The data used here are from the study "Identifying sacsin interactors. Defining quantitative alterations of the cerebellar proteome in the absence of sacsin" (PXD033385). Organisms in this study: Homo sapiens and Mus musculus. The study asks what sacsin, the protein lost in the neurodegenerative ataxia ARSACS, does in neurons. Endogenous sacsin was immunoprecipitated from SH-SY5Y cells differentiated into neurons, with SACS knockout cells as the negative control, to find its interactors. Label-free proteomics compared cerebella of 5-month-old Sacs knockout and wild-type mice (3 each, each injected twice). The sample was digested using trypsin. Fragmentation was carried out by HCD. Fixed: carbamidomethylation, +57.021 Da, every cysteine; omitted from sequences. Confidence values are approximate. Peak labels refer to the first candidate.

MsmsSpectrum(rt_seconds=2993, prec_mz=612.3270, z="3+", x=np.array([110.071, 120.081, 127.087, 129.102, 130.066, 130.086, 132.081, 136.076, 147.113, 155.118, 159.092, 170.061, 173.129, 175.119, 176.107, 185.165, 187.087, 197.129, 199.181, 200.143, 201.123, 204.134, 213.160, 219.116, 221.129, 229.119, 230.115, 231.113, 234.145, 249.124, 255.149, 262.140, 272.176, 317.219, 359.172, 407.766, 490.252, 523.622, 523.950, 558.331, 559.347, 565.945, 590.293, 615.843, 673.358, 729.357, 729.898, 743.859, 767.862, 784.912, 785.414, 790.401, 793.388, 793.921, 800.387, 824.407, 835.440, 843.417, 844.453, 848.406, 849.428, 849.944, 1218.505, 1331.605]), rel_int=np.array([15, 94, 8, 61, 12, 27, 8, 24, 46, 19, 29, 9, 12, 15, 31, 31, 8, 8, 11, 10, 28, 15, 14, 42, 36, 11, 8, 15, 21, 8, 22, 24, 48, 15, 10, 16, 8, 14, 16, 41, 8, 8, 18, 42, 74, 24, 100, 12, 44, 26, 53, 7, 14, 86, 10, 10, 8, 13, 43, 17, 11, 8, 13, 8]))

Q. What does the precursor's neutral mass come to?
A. M = (m/z − 1.00728) × 3 = 1833.959 Da.

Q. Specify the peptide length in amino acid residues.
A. Residue count: 16.

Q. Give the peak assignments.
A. 120.081 [F immonium] | 175.119 [y(1)] | 201.123 [internal LD-CO] | 221.129 [a(2)] | 229.119 [internal LD] | 230.115 [internal TQ] | 231.113 [b(2)-H2O] | 249.124 [b(2)] | 359.172 [b(3)-H2O] | 407.766 [y(7) 2+] | 558.331 [y(10) 2+] | 615.843 [y(11) 2+] | 673.358 [y(12) 2+] | 729.898 [y(13) 2+] | 785.414 [y(14)-NH3 2+] | 793.921 [y(14) 2+] | 835.440 [y(15)-H2O 2+] | 844.453 [y(15) 2+]

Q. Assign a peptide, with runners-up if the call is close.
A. {"FTQLDDSVDRVGLITR": "99%"}

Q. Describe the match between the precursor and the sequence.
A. Taking 612.3268 as the calculated m/z, the error equals +0.4 ppm.

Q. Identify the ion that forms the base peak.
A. The peak at m/z 729.898 is y(13) 2+: the last 13 residues (LDDSVDRVGLITR), charge 2+.

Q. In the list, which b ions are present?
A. b2.

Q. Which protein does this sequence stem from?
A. Nitric oxide synthase-interacting protein (Nosip, Q9D6T0, Mus musculus), residues 202 to 217.